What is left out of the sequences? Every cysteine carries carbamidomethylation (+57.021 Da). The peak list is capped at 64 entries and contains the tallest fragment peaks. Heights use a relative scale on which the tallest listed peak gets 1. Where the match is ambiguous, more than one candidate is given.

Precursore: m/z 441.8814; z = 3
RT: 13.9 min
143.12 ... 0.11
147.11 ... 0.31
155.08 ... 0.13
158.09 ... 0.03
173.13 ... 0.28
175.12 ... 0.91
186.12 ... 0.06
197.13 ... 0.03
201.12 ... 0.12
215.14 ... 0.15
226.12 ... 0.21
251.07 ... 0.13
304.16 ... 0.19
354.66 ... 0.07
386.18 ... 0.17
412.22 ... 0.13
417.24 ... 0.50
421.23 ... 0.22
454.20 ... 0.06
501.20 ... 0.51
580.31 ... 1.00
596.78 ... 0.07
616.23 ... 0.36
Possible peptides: {"GRGN[Deamidated]DDKYIER": "95%"}
Calculated mass: 1322.6215 Da; Error: +0.7 ppm; Backbone bonds with an ion: 7 of 10; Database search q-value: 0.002
Identified fragments:
143.12 ... 0.11 = n/a
147.11 ... 0.31 = n/a
155.08 ... 0.13 = n/a
158.09 ... 0.03 = y1-NH3
173.13 ... 0.28 = n/a
175.12 ... 0.91 = y1
186.12 ... 0.06 = n/a
197.13 ... 0.03 = n/a
201.12 ... 0.12 = n/a
215.14 ... 0.15 = n/a
226.12 ... 0.21 = n/a
251.07 ... 0.13 = n/a
304.16 ... 0.19 = y2
354.66 ... 0.07 = n/a
386.18 ... 0.17 = b4
412.22 ... 0.13 = y6²⁺
417.24 ... 0.50 = y3
421.23 ... 0.22 = n/a
454.20 ... 0.06 = b8²⁺
501.20 ... 0.51 = b5
580.31 ... 1.00 = y4
596.78 ... 0.07 = n/a
616.23 ... 0.36 = b6

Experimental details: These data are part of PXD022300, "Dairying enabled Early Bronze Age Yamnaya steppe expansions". Experimental condition: organism: Homo sapiens; material: dental calculus (ancient). The peptides result from digestion with trypsin. Measurements were performed with Q Exactive HF as the instrument.